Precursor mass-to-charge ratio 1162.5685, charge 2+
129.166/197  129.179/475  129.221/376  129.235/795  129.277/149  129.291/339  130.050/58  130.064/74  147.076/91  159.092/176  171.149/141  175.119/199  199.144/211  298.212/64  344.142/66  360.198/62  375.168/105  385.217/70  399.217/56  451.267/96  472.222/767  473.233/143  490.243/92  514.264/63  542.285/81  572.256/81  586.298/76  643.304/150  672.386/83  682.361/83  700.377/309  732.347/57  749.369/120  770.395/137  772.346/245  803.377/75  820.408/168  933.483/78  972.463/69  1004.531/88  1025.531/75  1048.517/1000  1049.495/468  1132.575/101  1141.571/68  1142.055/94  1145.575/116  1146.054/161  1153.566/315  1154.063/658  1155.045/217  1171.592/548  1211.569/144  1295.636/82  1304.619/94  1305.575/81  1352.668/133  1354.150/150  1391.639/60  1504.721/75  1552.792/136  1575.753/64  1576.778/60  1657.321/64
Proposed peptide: IDREEESLGYQAIAGGFQGQR
Conf.: 99%
Precursor error: +1.4 ppm
Share of listed intensity explained: 35%
Bond coverage: 14 of 20
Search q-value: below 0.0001
From protein: L-fucose isomerase (fucI, B2UN39)
Protein's organism: Akkermansia muciniphila
Order not fixed by the main ion series: I1-D2, S7-L8, G15-Q18, G19-Q20
Identified fragments:
175.119  y1
360.198  y3
385.217  b3
514.264  b4
643.304  b5
732.347  y7-NH3
749.369  y7
772.346  b6
803.377  y8-NH3
820.408  y8
933.483  y9
972.463  b8
1004.531  y10
1048.517  y19++
1132.575  y11
1153.566  precursor-H2O++
1154.063  precursor-NH3++
1295.636  y12
1352.668  y13
1391.639  b12
1504.721  b13
1552.792  y15
1575.753  b14

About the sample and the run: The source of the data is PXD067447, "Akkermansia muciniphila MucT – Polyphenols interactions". Material from Akkermansia muciniphila ATCC BAA-835 was analysed. Sample details: strain: MucT (ATCC BAA-835); material: cells; medium: basal medium; treatment: vehicle control; time: 21 h. Digested with trypsin. Instrument used: Orbitrap Exploris 480. Fragmentation used: HCD.